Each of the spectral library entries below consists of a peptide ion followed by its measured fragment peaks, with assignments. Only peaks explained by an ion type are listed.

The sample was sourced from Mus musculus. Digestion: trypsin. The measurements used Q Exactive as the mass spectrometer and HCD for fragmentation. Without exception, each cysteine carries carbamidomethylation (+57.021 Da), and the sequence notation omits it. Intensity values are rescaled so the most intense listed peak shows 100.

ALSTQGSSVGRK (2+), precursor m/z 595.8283
1006.53 = 54 <y(10)>
989.51 = 6 <y(10)-NH3>
919.50 = 23 <y(9)>
818.45 = 44 <y(8)>
801.42 = 7 <y(8)-NH3>
690.39 = 96 <y(7)>
633.37 = 17 <y(6)>
586.83 = 25 <precursor-H2O 2+>
560.31 = 22 <y(11) 2+>
546.34 = 17 <y(5)>
503.77 = 100 <y(10) 2+>
494.76 = 11 <y(10)-H2O 2+>
460.25 = 36 <y(9) 2+>
459.30 = 10 <y(4)>
451.25 = 8 <y(9)-H2O 2+>
409.73 = 16 <y(8) 2+>
401.22 = 18 <y(8)-NH3 2+>
400.72 = 8 <y(8)-H2O 2+>
360.24 = 16 <y(3)>
355.20 = 24 <b(4)-H2O>
337.19 = 7 <y(7)-NH3 2+>
317.15 = 9 <int(STQ)>
272.16 = 22 <b(3)>
254.15 = 6 <b(3)-H2O>
189.09 = 9 <int(ST)>
185.13 = 63 <b(2)>
171.08 = 9 <int(ST-H2O)>
161.09 = 6 <int(ST-CO)>
157.13 = 97 <a(2)>
147.11 = 8 <y(1)>
129.10 = 11 <y(1)-H2O>
101.07 = 10 <imm(Q)>
86.10 = 26 <imm(L/I)>
84.08 = 10 <imm(K-NH3)>
Chance of being right: 99%

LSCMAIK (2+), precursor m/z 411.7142
709.34 = 4 <y(6)>
622.31 = 5 <y(5)>
462.28 = 3 <y(4)>
450.15 = 7 <int(SCMA)>
379.11 = 3 <int(SCM)>
363.12 = 8 <int(CMA)>
331.23 = 4 <y(3)>
260.20 = 5 <y(2)>
248.07 = 3 <int(SC)>
201.12 = 7 <b(2)>
173.13 = 13 <a(2)>
147.11 = 15 <y(1)>
133.04 = 3 <imm(C(cam))>
130.09 = 7 <y(1)-NH3>
129.10 = 10 <y(1)-H2O>
86.10 = 100 <imm(L/I)>
84.08 = 7 <imm(K-NH3)>
Chance of being right: 99%

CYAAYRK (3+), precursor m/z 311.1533
608.35 = 19 <y(5)>
537.32 = 41 <y(4)>
466.28 = 36 <y(3)>
386.21 = 13 <y(6) 2+>
305.15 = 11 <precursor-H2O 3+>
304.68 = 63 <y(5) 2+>
296.11 = 26 <a(2)>
269.16 = 41 <y(4) 2+>
147.11 = 53 <y(1)>
136.08 = 93 <imm(Y)>
133.04 = 33 <a(1)>
130.09 = 28 <y(1)-NH3>
129.10 = 89 <y(1)-H2O>
84.08 = 100 <imm(K-NH3)>
Chance of being right: 99%

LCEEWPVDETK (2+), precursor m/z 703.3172
1132.52 = 47 <y(9)>
1114.51 = 26 <y(9)-H2O>
1003.47 = 23 <y(8)>
874.43 = 48 <y(7)>
688.35 = 100 <y(6)>
532.20 = 15 <b(4)>
492.23 = 17 <y(4)>
419.12 = 22 <int(CEE)>
312.15 = 18 <int(PVD)>
274.12 = 50 <b(2)>
248.16 = 28 <y(2)>
246.13 = 15 <a(2)>
159.09 = 26 <imm(W)>
147.11 = 63 <y(1)>
130.09 = 42 <y(1)-NH3>
129.10 = 69 <y(1)-H2O>
Chance of being right: 99%

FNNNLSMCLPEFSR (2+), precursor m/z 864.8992
1353.64 = 14 <y(11)>
1239.58 = 26 <y(10)>
1126.49 = 100 <y(9)>
1039.47 = 44 <y(8)>
908.43 = 43 <y(7)>
748.40 = 25 <y(6)>
635.32 = 82 <y(5)>
603.29 = 14 <b(5)>
262.12 = 18 <b(2)>
120.08 = 48 <imm(F)>
Chance of being right: 99%